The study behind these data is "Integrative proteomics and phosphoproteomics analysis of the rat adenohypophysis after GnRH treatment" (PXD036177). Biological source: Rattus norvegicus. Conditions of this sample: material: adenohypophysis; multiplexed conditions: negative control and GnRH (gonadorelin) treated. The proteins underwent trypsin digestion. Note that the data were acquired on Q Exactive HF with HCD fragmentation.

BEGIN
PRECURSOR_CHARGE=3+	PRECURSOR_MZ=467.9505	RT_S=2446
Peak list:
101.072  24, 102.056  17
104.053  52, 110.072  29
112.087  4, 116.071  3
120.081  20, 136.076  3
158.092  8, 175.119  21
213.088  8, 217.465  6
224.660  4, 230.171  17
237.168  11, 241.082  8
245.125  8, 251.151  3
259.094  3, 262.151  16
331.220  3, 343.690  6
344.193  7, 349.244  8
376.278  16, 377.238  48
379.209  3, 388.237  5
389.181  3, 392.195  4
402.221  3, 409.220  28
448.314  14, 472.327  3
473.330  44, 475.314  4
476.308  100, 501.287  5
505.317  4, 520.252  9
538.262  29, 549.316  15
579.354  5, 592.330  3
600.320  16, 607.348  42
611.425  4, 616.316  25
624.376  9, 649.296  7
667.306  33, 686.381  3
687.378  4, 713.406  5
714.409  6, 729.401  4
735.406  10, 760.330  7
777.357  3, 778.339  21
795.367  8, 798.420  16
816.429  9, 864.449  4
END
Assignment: [+229.1629]-GDVDLSLPK[+229.1629] [uncertain, 50%]; else [+229.1629]-GDVDISLPK[+229.1629] [uncertain, 50%]
The I/L forms fit the peaks equally well.
Measured neutral mass: 1400.830 Da
Assigned peaks (best match):
- 230.17: tag ion
- 237.17: y2++
- 376.28: y1
- 402.22: b2
- 473.33: y2
- 501.29: b3
- 616.32: b4
- 729.40: b5
- 798.42: b6-H2O
- 816.43: b6
Likely co-fragmented peptide: [+229.1629]-FVMQEEFSR [z=3] - y1 175.12, y2 262.15, y3 409.22, b2 476.31, y4 538.26, b3 607.35, y5 667.31, b4 735.41, y6 795.37, b5 864.45